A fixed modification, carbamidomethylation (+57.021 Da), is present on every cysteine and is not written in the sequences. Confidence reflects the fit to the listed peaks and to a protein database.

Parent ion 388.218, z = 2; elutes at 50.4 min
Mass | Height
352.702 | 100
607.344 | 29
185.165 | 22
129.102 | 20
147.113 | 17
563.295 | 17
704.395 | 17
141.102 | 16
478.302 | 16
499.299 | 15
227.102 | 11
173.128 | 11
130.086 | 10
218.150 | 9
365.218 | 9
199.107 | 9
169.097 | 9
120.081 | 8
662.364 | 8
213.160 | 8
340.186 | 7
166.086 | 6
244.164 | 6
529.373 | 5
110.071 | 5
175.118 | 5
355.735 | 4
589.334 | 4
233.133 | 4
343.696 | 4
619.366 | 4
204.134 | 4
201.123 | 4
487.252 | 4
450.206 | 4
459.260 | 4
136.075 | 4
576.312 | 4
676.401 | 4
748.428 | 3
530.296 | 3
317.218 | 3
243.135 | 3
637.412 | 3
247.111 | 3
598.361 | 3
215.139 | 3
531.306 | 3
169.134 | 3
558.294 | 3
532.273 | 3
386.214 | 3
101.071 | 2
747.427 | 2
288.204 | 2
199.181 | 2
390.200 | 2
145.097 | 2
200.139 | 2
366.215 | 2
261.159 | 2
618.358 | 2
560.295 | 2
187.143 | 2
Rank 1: APELFAK
Confidence in the match: 90%
Chemical formula: C37H58N8O10; Monoisotopic mass: 774.4276 Da; Bond coverage: 6 of 6; Residues whose order the peaks leave open: none
Identified fragments:
ion	m/z
y1 +K	147.113
y2 +A	218.150
y3 +F	365.218
y4 +L	478.302
y5 +E	607.344
y6 +P	704.395
y6^2+	352.702
b2 +AP	169.097
b5 +ELF	558.294
y1-H2O	129.102
y1-NH3	130.086
y2-H2O	200.139
y2-NH3	201.123
y5-H2O	589.334
y6-H2O^2+	343.696
a2	141.102
a5	530.296
internal PE-CO	199.107
internal EL-CO	215.139
internal PE	227.102
internal EL	243.135
internal LF	261.159
internal PEL	340.186
internal ELF	390.200
internal PELF	487.252
imm F	120.081

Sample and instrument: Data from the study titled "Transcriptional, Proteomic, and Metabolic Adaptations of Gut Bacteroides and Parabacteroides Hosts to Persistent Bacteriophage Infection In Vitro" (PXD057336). Enzymatic digestion was performed using trypsin. Instrument and fragmentation method: Orbitrap Exploris 480, HCD.